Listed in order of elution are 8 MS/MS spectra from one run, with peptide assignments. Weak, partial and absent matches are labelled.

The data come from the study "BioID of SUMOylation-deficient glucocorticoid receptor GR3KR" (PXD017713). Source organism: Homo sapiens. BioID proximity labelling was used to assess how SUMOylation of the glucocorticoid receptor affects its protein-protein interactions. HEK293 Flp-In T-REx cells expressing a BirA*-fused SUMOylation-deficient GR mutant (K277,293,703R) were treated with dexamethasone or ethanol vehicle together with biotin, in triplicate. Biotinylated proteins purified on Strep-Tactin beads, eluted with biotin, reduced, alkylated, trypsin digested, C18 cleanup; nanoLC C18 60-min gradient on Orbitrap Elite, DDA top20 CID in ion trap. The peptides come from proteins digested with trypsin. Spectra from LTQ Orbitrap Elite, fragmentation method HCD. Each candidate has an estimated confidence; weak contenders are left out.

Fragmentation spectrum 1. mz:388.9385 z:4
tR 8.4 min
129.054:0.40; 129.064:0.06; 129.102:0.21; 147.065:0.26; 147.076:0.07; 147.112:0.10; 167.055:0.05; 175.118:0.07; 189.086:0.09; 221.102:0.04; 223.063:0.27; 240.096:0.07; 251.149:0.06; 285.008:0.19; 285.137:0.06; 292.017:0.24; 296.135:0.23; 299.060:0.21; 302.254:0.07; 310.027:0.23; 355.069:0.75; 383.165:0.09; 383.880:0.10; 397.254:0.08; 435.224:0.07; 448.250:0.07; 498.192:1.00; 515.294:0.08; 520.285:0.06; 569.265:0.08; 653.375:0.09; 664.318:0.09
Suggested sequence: [Carbamidomethyl]-THSDVSSEQQHLK
Certainty: 50%
Runners-up: TH[Carbamidomethyl]SDVSSEQQHLK [20%]
The doubt is over which residue is modified.
Peak identities for the leading candidate: 147.11: y1; 397.25: y3; 653.38: y5; 435.22: y7++; 296.14: b2; 383.17: b3; 498.19: b4; 129.10: y1-H2O

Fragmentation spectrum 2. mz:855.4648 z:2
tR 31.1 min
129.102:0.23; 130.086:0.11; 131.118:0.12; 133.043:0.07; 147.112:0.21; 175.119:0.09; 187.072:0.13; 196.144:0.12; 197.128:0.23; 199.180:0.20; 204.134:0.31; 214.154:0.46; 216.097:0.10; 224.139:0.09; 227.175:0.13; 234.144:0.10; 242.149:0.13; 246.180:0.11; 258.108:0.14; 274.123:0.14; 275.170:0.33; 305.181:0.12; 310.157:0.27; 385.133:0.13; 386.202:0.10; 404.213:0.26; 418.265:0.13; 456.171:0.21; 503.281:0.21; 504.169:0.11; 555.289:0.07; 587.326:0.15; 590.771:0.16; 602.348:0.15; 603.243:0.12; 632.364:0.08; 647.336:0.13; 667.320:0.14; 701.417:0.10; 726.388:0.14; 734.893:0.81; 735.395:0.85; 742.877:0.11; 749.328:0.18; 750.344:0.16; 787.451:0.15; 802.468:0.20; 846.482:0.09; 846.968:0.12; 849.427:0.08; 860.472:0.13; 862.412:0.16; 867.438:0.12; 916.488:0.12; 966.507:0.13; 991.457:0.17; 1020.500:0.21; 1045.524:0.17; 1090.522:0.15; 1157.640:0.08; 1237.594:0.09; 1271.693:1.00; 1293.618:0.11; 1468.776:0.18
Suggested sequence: QLPSQK[Biotin]TVVVEAGK
Certainty: 90%
Calculated mass: 1708.9182 Da
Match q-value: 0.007
Peak identities: 147.11: y1; 204.13: y2; 275.17: y3; 404.21: y4; 503.28: y5; 602.35: y6; 701.42: y7; 802.47: y8; 1468.78: y12; 734.89: y12++; 242.15: b2; 129.10: y1-H2O; 130.09: y1-NH3; 386.20: y4-H2O; 224.14: b2-H2O; 214.15: a2; 258.11: int EAG; 667.32: int PSQK[Biotin]; 867.44: int PSQK[Biotin]TV; 735.40: y12++ isotope

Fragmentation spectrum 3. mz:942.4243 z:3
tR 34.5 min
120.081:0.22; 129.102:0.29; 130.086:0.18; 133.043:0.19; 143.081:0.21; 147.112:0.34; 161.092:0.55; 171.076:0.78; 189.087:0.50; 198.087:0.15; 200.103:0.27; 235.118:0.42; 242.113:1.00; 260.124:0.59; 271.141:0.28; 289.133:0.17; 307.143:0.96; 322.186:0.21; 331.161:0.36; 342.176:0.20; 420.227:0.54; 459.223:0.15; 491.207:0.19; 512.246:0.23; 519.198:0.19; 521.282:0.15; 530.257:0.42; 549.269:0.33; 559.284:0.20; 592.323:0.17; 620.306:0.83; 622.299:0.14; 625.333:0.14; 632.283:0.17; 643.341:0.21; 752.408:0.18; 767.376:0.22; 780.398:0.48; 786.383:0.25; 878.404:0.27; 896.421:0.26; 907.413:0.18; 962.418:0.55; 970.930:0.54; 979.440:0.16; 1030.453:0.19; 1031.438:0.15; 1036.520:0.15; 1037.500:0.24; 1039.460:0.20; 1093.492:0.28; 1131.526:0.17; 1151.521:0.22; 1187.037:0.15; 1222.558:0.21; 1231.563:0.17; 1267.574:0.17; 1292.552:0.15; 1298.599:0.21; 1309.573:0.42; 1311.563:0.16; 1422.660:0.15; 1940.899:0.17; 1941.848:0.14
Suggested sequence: no confident match

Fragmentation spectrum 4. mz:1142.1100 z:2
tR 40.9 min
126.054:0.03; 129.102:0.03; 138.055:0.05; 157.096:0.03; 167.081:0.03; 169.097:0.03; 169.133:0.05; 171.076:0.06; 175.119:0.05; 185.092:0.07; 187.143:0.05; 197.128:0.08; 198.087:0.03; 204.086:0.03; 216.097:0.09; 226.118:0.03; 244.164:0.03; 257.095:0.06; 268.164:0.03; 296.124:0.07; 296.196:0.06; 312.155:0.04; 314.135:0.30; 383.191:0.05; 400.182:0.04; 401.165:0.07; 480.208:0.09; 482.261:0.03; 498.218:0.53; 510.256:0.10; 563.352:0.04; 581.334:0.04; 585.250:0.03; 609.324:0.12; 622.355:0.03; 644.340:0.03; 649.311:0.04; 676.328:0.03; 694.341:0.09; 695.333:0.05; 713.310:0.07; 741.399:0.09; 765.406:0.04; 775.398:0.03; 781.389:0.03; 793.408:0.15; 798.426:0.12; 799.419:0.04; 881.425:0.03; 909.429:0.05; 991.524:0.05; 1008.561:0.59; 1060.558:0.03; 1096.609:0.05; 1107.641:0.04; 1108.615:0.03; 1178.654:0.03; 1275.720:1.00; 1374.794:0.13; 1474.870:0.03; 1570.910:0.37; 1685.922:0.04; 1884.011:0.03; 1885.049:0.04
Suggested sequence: [Carbamidomethyl]-ASPSPTDPVVPAVPIGPPPAGFR
Certainty: 75%
Peak identities: 175.12: y1; 644.34: y6; 741.40: y7; 798.43: y8; 1008.56: y10; 1107.64: y11; 1178.65: y12; 1275.72: y13; 1374.79: y14; 1570.91: y16; 1685.92: y17; 1884.01: y19; 216.10: b2; 400.18: b4; 713.31: b7; 909.43: b9; 781.39: y8-NH3; 991.52: y10-NH3; 198.09: b2-H2O; 157.10: int SP-CO; 167.08: int SP-H2O; 169.10: int PA; 169.13: int PV-CO; 185.09: int SP; 197.13: int PV; 226.12: int PAG; 268.16: int VPA; 296.12: int PTD-H2O; 296.20: int PVV; 312.16: int DPV; 314.14: int PTD; 383.19: int PSPT; 401.17: int SPTD; 498.22: int PSPTD; 510.26: int PTDPV; 563.35: int PVVPAV; 609.32: int PTDPVV

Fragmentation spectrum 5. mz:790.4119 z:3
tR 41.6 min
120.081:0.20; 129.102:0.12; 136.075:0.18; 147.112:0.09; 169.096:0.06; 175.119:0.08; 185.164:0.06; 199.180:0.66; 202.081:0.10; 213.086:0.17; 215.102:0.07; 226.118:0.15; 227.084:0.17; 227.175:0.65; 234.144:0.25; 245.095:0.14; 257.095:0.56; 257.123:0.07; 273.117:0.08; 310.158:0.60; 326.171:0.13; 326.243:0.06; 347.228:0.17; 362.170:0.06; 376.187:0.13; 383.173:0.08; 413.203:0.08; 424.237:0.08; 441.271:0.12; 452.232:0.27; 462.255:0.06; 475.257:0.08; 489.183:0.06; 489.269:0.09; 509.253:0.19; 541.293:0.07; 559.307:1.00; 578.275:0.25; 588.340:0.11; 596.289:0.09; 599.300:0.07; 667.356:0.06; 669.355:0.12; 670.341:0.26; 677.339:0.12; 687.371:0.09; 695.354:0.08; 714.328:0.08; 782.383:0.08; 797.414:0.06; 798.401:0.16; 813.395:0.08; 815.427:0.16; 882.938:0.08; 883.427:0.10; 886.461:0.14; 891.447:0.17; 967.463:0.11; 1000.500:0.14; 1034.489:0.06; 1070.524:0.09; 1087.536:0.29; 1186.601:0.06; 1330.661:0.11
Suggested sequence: LLVDFPK[Biotin]GSVSNAQQPDLSK
Certainty: 90%
Calculated mass: 2368.2097 Da
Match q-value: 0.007
Peak identities: 147.11: y1; 234.14: y2; 347.23: y3; 462.26: y4; 559.31: y5; 687.37: y6; 815.43: y7; 886.46: y8; 1000.50: y9; 1087.54: y10; 1186.60: y11; 1330.66: y13; 891.45: y15++; 227.18: b2; 326.24: b3; 441.27: b4; 588.34: b5; 129.10: y1-H2O; 541.29: y5-H2O; 669.36: y6-H2O; 670.34: y6-NH3; 797.41: y7-H2O; 798.40: y7-NH3; 882.94: y15-NH3++; 199.18: a2; 202.08: int SN; 213.09: int PD; 215.10: int VD; 226.12: int QP; 257.12: int QQ; 273.12: int SNA; 326.17: int PDL; 362.17: int VDF; 413.20: int PDLS; 424.24: int PK[Biotin]-CO; 452.23: int PK[Biotin]; 475.26: int LVDF; 509.25: int PK[Biotin]G; 596.29: int PK[Biotin]GS; 599.30: int FPK[Biotin]; 695.35: int PK[Biotin]GSV; 714.33: int DFPK[Biotin]; 782.38: int PK[Biotin]GSVS; 120.08: imm F

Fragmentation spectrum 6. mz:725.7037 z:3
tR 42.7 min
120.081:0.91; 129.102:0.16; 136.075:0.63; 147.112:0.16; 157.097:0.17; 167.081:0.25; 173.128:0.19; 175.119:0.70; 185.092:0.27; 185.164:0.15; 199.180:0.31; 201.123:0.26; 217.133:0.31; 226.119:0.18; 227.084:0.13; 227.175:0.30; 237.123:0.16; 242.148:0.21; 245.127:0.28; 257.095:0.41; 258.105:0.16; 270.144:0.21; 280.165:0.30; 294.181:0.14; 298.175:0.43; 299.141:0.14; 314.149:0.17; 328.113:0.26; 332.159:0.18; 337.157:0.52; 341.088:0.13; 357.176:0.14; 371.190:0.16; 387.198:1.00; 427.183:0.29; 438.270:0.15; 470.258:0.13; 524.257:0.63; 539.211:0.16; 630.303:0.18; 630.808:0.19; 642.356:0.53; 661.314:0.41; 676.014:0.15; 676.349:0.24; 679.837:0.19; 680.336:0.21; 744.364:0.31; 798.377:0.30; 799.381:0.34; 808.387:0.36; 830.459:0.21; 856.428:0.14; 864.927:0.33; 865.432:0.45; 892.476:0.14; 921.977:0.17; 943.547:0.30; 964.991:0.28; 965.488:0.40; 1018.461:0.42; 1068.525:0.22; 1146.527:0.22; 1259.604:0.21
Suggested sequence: FPSLLQEVLQGYHHHPDR isolated at M+2
Certainty: 99%
Calculated mass: 2172.0865 Da
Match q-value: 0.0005
Peak identities: 175.12: y1; 387.20: y3; 524.26: y4; 661.31: y5; 798.38: y6; 1018.46: y8; 1146.53: y9; 1259.60: y10; 630.30: y10++; 679.84: y11++; 744.36: y12++; 808.39: y13++; 864.93: y14++; 964.99: y16++; 676.01: y17+++; 245.13: b2; 332.16: b3; 799.38: y13-H2O++; 856.43: y14-NH3++; 314.15: b3-H2O; 217.13: a2; 157.10: int PS-CO; 167.08: int PS-H2O; 173.13: int SL-CO; 185.09: int PS; 199.18: int LL-CO; 201.12: int SL; 227.18: int LL; 242.15: int LQ; 280.17: int PSL-H2O; 298.18: int PSL; 357.18: int QEV; 371.19: int LQE; 470.26: int LQEV; 120.08: imm F; 136.08: imm Y; 630.81: y10++ isotope; 676.35: y17+++ isotope; 680.34: y11++ isotope; 865.43: y14++ isotope; 965.49: y16++ isotope

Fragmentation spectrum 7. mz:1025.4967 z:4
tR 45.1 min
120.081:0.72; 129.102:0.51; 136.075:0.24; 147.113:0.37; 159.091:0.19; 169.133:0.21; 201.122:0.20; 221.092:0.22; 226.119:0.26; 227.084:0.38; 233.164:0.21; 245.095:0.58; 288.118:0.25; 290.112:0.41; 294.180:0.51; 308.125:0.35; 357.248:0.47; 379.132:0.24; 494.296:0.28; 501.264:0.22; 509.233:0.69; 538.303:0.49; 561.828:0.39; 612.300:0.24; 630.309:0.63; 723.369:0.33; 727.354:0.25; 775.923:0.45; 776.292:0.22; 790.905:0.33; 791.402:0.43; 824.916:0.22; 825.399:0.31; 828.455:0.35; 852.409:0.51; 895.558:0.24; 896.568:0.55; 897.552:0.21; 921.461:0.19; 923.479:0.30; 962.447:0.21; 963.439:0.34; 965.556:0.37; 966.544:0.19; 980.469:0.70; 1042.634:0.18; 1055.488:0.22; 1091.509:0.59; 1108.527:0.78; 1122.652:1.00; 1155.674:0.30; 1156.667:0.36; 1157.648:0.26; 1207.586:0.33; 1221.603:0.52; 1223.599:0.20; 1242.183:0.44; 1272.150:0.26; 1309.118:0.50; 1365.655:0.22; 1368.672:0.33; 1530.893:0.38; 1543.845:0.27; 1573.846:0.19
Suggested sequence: VDTGKEPPVGTTTSTQNKPM[Oxidation]TWEDIFIQQENDSIFK isolated at M+1
Certainty: 70%
Runners-up: VDTGKEPPVGTTTSTQNKPMTW[Oxidation]EDIFIQQENDSIFK isolated at M+1 [20%]
The doubt is over which residue is modified.
Peak identities for the leading candidate: 147.11: y1; 294.18: y2; 494.30: y4; 723.37: y6; 852.41: y7; 980.47: y8; 1108.53: y9; 1221.60: y10; 1368.67: y11; 501.26: b5; 630.31: b6; 727.35: b7; 923.48: b9; 921.46: b18++; 1309.12: b24++; 1365.66: b25++; 129.10: y1-H2O; 962.45: y8-H2O; 963.44: y8-NH3; 1091.51: y9-NH3; 612.30: b6-H2O; 791.40: b16-H2O++; 201.12: int SI; 245.10: int PM[Oxidation]; 776.29: int PM[Oxidation]TWED; 120.08: imm F; 159.09: imm W

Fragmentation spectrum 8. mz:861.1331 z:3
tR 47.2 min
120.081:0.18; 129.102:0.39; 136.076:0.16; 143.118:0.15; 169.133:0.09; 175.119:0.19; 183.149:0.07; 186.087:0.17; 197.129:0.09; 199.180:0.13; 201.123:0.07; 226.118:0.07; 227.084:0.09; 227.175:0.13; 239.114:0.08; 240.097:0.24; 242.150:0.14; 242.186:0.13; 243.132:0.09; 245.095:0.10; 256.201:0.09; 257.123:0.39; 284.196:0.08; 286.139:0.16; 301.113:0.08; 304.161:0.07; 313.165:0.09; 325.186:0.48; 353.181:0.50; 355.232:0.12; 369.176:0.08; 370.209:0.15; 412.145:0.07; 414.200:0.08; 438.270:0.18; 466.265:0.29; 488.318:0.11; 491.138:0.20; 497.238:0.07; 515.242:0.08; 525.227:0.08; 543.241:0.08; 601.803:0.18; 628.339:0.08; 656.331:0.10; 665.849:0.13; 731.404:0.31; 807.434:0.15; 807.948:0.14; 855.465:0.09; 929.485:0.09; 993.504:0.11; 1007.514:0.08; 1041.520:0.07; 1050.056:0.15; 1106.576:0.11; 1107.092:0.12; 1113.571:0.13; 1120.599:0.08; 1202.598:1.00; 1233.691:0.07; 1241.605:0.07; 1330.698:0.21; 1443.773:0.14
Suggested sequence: QGALLLEQDGIIKPWM[Carbamidomethyl]GGEISLR
Certainty: 70%
Peak identities: 175.12: y1; 488.32: y4; 731.40: y7; 1202.60: y10; 601.80: y10++; 1330.70: y11; 665.85: y11++; 1443.77: y12; 993.50: y17++; 1050.06: y18++; 186.09: b2; 257.12: b3; 370.21: b4; 239.11: b3-H2O; 240.10: b3-NH3; 353.18: b4-NH3; 466.27: b5-NH3; 1007.51: b10-H2O; 1120.60: b11-H2O; 1233.69: b12-H2O; 855.47: precursor-NH3+++; 199.18: int LL-CO; 201.12: int IS; 227.18: int LL; 242.15: int GAL; 242.19: int IK; 243.13: int LE; 284.20: int GII; 286.14: int DGI; 301.11: int QDG; 355.23: int GALL; 414.20: int QDGI